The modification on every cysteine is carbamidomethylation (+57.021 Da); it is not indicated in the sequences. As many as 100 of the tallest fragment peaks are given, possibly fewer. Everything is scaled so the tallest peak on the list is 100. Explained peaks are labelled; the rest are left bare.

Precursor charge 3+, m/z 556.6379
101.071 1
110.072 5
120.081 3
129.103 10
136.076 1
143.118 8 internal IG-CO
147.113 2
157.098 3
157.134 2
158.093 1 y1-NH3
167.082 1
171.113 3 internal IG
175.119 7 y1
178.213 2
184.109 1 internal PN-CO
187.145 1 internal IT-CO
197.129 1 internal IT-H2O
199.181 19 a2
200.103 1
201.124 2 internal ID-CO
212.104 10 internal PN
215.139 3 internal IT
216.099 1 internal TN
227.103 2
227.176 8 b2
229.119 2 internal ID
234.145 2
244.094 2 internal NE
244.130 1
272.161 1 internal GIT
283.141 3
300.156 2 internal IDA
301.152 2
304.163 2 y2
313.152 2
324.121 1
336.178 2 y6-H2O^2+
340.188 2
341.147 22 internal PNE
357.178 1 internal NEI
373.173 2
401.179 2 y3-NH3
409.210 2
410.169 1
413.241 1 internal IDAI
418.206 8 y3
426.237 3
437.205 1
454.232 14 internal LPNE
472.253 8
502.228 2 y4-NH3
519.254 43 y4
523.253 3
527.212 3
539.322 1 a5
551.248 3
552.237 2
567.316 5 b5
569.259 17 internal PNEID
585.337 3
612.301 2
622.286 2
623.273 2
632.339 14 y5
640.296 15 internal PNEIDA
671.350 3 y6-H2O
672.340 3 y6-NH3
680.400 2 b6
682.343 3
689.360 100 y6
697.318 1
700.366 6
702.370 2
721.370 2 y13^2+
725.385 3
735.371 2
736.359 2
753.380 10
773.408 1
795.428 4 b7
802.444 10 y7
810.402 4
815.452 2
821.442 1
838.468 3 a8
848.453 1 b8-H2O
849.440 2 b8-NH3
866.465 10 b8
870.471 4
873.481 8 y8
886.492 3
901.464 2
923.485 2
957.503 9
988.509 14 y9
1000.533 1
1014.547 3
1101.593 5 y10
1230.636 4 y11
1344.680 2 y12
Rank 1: ILPNEIDAIGITNQ(deam)R (good); else ILPNEIDAIGITN(deam)QR (speculative)
The peaks do not settle the modification site.
PTMs: deamidation on Q14; Elemental formula: C72H122N20O25; Monoisotopic mass: 1666.8890 Da; Precursor mass error: +1.7 ppm; Matched intensity: 73%; Cleavages seen: 13 of 14; Measured neutral mass: 1666.892 Da; Order taken from the database: none

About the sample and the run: This sample is of Borreliella burgdorferi origin. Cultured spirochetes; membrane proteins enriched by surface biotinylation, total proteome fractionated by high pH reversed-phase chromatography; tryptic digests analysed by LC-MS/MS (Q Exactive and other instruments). Conditions of this sample: run type: fraction series; strain: B31-5A4; extract: total proteome, high pH reversed-phase fractionation; fraction: fraction 14.